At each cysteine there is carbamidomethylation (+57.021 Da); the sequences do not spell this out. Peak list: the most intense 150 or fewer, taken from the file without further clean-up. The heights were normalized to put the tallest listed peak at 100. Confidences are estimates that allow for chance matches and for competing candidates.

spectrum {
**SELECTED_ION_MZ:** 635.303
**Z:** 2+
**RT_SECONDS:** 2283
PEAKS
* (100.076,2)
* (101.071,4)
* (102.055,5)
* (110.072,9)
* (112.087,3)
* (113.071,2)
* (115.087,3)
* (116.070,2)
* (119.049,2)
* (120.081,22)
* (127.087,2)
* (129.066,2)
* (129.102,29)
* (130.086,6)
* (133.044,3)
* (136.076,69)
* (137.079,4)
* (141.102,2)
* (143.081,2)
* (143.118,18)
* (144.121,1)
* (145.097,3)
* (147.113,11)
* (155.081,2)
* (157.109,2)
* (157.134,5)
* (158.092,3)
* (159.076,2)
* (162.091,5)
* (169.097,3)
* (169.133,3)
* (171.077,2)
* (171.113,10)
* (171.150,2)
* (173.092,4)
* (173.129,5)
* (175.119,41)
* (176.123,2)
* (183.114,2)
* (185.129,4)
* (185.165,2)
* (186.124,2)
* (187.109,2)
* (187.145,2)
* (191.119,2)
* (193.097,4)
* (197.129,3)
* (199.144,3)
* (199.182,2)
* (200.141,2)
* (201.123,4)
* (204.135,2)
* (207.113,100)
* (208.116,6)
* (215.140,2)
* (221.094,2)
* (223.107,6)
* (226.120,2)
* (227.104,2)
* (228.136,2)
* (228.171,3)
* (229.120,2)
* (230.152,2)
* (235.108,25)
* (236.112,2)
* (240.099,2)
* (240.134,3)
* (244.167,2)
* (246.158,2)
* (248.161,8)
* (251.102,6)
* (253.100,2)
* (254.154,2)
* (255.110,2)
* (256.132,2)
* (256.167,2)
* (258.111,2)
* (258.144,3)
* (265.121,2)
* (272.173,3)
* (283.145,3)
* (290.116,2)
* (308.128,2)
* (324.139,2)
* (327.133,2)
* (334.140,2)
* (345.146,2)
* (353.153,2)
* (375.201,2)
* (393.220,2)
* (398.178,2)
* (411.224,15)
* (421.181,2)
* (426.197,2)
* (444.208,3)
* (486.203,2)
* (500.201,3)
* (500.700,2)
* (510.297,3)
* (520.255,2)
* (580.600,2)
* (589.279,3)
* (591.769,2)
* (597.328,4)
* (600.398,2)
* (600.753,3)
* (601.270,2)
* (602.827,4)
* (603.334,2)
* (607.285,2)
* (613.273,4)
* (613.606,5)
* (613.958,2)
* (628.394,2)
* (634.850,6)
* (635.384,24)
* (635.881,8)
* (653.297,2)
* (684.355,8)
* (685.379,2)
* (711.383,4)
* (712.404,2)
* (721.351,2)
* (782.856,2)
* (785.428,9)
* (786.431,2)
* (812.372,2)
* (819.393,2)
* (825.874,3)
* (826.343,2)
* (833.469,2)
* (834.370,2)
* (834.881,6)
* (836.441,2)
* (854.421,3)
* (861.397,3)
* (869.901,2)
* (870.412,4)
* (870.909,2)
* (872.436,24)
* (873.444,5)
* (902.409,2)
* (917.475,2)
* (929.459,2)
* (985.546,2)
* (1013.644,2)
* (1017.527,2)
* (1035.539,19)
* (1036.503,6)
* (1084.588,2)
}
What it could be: {"SFYSTSSVYTK": "99%"}
PTMs: none | Calculated mass: 1268.5925 Da | Intensity explained: 45% | Cleavages seen: 8 of 10 | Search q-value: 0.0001 | Protein: Glycosyltransferase subfamily 4-like N-terminal domain-containing protein (Moth_0664, Q2RKP9) | Residues: 653-663 | Organism: Moorella thermoacetica | Order taken from the database: S1-F2, S4-T5
Identified fragments:
| m/z | ion |
|---|---|
| 120.081 | immonium F |
| 129.102 | y(1)-H2O |
| 130.086 | y(1)-NH3 |
| 136.076 | immonium Y |
| 137.079 | immonium Y iso1 |
| 147.113 | y(1) |
| 169.097 | int. SV-H2O |
| 187.109 | int. SV |
| 207.113 | a(2) |
| 208.116 | a(2) iso1 |
| 223.107 | int. YS-CO |
| 230.152 | y(2)-H2O |
| 235.108 | b(2) |
| 236.112 | b(2) iso1 |
| 248.161 | y(2) |
| 251.102 | int. YS |
| 411.224 | y(3) |
| 510.297 | y(4) |
| 597.328 | y(5) |
| 684.355 | y(6) |
| 854.421 | y(8)-H2O |
| 872.436 | y(8) |
| 873.444 | y(8) iso1 |

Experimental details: The sample under study is from Moorella thermoacetica ATCC 39073. Recorded for this sample: strain: ATCC 39073; material: spores; treatment: sporulation at 55 °C; medium: meat liver agar; extract: total spore protein extract. The protease here was trypsin. Data were collected with HCD fragmentation on Exactive Plus.